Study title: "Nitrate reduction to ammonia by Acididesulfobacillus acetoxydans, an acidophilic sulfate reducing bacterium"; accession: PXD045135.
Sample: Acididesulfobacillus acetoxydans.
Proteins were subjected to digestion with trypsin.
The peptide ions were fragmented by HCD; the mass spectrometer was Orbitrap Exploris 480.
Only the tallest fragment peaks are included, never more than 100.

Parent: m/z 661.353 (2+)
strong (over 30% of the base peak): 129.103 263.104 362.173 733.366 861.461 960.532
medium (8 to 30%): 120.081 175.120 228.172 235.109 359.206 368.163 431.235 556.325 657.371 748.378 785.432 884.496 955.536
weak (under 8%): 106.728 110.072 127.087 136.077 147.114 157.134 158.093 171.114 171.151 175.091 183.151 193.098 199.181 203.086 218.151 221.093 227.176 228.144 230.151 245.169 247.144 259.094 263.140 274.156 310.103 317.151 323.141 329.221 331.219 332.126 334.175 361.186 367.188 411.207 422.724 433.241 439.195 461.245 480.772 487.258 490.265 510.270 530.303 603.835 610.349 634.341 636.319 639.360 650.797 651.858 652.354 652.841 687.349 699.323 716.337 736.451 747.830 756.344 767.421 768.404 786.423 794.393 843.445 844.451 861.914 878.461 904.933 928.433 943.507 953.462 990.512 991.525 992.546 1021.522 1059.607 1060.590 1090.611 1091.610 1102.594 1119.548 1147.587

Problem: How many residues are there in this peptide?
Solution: It has 11 residues.

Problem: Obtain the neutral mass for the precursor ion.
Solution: Using (m/z − 1.00728) × 2, the mass is 1320.691 Da.

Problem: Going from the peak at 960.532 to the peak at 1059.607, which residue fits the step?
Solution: The distance between the peaks is 99.075, which fits the residue mass of valine (V), 99.068.

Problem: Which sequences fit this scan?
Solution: DFVVKPFQADR (0.99)

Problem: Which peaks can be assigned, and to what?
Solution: 120.081 imm F, 158.093 y1-NH3, 175.120 y1, 228.172 int(VK), 235.109 a2, 247.144 int(FV), 263.104 b2, 334.175 a3, 361.186 y3, 362.173 b3, 367.188 y6++, 422.724 y7-NH3++, 431.235 y7++, 461.245 b4, 480.772 y8++, 530.303 y9++, 603.835 y10++, 636.319 y5, 652.354 precursor-H2O++, 652.841 precursor-NH3++, 716.337 y6-NH3, 733.366 y6, 843.445 y7-H2O, 844.451 y7-H2O iso1, 861.461 y7, 943.507 b8-H2O, 960.532 y8, 1059.607 y9, 1147.587 b10
Probable co-eluting peptide: GYFAVQTPQGVR/2 at m/z 661.84, with 221.093 b2, 368.163 b3, 556.325 y5, 657.371 y6, 785.432 y7, 884.496 y8, 955.536 y9